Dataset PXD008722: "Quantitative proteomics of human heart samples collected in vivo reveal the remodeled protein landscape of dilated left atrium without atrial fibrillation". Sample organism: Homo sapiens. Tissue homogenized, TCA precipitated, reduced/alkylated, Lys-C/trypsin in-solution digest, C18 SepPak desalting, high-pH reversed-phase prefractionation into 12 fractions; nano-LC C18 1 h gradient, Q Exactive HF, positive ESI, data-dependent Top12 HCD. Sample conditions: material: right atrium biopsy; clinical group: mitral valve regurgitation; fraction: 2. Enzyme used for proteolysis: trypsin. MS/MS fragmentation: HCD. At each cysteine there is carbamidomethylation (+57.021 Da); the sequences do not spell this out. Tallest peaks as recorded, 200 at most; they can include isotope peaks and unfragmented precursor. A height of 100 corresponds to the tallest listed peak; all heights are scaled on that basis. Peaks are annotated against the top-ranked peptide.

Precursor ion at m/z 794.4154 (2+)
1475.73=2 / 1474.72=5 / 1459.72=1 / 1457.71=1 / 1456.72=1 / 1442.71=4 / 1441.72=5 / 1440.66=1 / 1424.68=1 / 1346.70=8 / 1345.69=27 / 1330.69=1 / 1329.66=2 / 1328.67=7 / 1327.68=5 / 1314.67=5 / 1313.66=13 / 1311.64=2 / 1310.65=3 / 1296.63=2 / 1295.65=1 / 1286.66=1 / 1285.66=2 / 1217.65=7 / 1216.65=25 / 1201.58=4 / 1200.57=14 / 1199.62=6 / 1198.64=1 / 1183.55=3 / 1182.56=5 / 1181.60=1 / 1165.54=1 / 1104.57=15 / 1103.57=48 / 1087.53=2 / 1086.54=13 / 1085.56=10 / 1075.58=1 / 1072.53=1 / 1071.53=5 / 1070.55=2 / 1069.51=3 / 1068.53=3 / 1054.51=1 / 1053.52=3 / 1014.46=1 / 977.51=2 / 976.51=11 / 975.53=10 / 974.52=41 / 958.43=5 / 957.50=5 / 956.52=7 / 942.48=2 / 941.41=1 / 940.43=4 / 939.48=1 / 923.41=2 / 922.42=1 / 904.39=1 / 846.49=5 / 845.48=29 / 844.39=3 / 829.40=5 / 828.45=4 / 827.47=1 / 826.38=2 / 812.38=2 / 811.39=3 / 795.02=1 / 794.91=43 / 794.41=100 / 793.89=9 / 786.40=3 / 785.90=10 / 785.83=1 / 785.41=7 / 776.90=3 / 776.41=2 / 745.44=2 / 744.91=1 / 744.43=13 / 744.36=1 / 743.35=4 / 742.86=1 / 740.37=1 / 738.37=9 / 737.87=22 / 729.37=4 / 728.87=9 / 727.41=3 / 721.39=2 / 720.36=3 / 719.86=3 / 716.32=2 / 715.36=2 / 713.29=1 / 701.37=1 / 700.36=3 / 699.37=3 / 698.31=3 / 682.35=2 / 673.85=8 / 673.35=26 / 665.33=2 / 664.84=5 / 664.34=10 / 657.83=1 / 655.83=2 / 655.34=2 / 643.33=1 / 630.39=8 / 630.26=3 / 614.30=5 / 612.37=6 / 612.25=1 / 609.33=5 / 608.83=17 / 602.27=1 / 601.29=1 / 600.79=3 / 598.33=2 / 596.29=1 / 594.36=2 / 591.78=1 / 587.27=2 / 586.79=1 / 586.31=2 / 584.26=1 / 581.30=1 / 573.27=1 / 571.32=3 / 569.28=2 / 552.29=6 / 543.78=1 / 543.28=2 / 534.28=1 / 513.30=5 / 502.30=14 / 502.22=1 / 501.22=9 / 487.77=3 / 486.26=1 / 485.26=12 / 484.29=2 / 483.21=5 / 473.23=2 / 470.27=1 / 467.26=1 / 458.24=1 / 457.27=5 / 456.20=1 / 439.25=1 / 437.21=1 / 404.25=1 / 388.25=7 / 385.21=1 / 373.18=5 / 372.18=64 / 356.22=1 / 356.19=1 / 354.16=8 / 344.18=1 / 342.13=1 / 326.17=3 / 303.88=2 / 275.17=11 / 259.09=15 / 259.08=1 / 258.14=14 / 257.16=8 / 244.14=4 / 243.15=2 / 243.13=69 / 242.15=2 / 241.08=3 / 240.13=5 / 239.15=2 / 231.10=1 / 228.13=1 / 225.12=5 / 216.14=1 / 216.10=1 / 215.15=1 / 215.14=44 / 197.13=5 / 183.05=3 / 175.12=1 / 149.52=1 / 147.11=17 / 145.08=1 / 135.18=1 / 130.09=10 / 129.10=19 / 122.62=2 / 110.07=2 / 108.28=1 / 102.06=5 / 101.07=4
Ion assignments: 147.11 -> y1 +K, 275.17 -> y2 +Q, 388.25 -> y3 +L, 502.30 -> y4 +N, 630.39 -> y5 +K, 744.43 -> y6 +N, 845.48 -> y7 +T, 974.52 -> y8 +E, 487.77 -> y8²⁺, 1103.57 -> y9 +E, 552.29 -> y9²⁺, 1216.65 -> y10 +L, 608.83 -> y10²⁺, 1345.69 -> y11 +E, 673.35 -> y11²⁺, 1474.72 -> y12 +E, 737.87 -> y12²⁺, 243.13 -> b2 +IE, 372.18 -> b3 +E, 485.26 -> b4 +L, 614.30 -> b5 +E, 743.35 -> b6 +E, 844.39 -> b7 +T, 958.43 -> b8 +N, 1200.57 -> b10 +KN, 600.79 -> b10²⁺, 1313.66 -> b11 +L, 1441.72 -> b12 +Q, 129.10 -> y1-H2O, 130.09 -> y1-NH3, 257.16 -> y2-H2O, 258.14 -> y2-NH3, 484.29 -> y4-H2O, 727.41 -> y6-NH3, 827.47 -> y7-H2O, 956.52 -> y8-H2O, 957.50 -> y8-NH3, 1085.56 -> y9-H2O, 543.28 -> y9-H2O²⁺, 1198.64 -> y10-H2O, 1199.62 -> y10-NH3, 1327.68 -> y11-H2O, 1328.67 -> y11-NH3, 664.34 -> y11-H2O²⁺, 1456.72 -> y12-H2O, 728.87 -> y12-H2O²⁺, 225.12 -> b2-H2O, 354.16 -> b3-H2O, 596.29 -> b5-H2O, 826.38 -> b7-H2O, 940.43 -> b8-H2O, 941.41 -> b8-NH3, 1069.51 -> b9-NH3, 1182.56 -> b10-H2O, 1183.55 -> b10-NH3, 591.78 -> b10-H2O²⁺, 1295.65 -> b11-H2O, 1296.63 -> b11-NH3, 1424.68 -> b12-NH3, 215.14 -> a2, 344.18 -> a3, 457.27 -> a4, 586.31 -> a5, 1285.66 -> a11, 785.41 -> p-H2O²⁺, 785.90 -> p-NH3²⁺, 794.41 -> p²⁺, 215.15 -> NK-CO internal, 216.10 -> TN internal, 228.13 -> NL internal, 231.10 -> ET internal, 241.08 -> EE-H2O internal, 242.15 -> LQ internal, 243.15 -> NK internal, 259.09 -> EE internal, 356.19 -> NLQ internal, 458.24 -> TNKN internal, 470.27 -> NKNL internal, 473.23 -> LEET internal, 501.22 -> EELE internal, 101.07 -> imm. Q, 102.06 -> imm. E, 216.14 -> a2+i, 244.14 -> b2+i, 373.18 -> b3+i, 486.26 -> b4+i, 502.22 -> EELE internal+i, 543.78 -> y9-H2O²⁺+i, 601.29 -> b10²⁺+i, 609.33 -> y10²⁺+i, 664.84 -> y11-H2O²⁺+i, 673.85 -> y11²⁺+i, 729.37 -> y12-H2O²⁺+i, 738.37 -> y12²⁺+i, 745.44 -> y6+i, 786.40 -> p-NH3²⁺+i, 794.91 -> p²⁺+i, 846.49 -> y7+i, 975.53 -> y8+i, 1104.57 -> y9+i, 1201.58 -> b10+i, 1217.65 -> y10+i, 1286.66 -> a11+i, 1314.67 -> b11+i, 1346.70 -> y11+i, 1457.71 -> y12-H2O+i, 1475.73 -> y12+i
Proposed sequence: IEELEETNKNLQK
Probability: 99%
Molecular formula: C67H114N18O26
Calculated monoisotopic mass: 1586.8152 Da
Matched intensity: 84%
Bonds covered: 12 of 12
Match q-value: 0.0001
Source protein: Filamin-A-interacting protein 1 (FILIP1, Q7Z7B0)
Organism: Homo sapiens
Observed mass: 1586.816 Da
Order not fixed by the main ion series: none